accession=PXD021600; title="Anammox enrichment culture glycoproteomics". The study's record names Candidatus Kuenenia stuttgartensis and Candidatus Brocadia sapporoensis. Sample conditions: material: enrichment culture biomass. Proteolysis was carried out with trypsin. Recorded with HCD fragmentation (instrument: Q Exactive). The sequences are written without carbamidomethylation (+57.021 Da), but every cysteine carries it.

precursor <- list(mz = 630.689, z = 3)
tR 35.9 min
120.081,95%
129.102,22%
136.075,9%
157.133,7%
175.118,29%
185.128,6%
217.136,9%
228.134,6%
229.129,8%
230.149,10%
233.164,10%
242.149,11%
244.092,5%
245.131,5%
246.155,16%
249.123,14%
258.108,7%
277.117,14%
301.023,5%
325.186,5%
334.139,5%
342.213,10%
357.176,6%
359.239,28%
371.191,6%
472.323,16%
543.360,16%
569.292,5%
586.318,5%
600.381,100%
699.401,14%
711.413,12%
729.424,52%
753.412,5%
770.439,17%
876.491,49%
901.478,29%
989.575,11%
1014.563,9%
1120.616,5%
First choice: TKIENLAMLFEGAIIAR
Conf.: 0.95
Formula: C85H144N22O24S
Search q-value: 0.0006
Residues the ladder does not order: T1-K2, I3-N5
Fragment matches: 120.081 is immonium F, 157.133 is int LA-CO, 175.118 is y1, 185.128 is int LA, 217.136 is int ML-CO, 228.134 is int NL, 229.129 is y2-NH3, 230.149 is b2, 242.149 is int GAI, 244.092 is int EN, 245.131 is int ML, 246.155 is y2, 249.123 is int FE-CO, 258.108 is int EGA, 277.117 is int FE, 334.139 is int FEG, 342.213 is y3-NH3, 357.176 is int IEN, 359.239 is y3, 371.191 is int EGAI, 472.323 is y4, 543.360 is y5, 569.292 is b5-NH3, 586.318 is b5, 600.381 is y6, 699.401 is b6, 711.413 is y7-H2O, 729.424 is y7, 753.412 is b7-NH3, 770.439 is b7, 876.491 is y8, 901.478 is b8, 989.575 is y9, 1014.563 is b9, 1120.616 is y10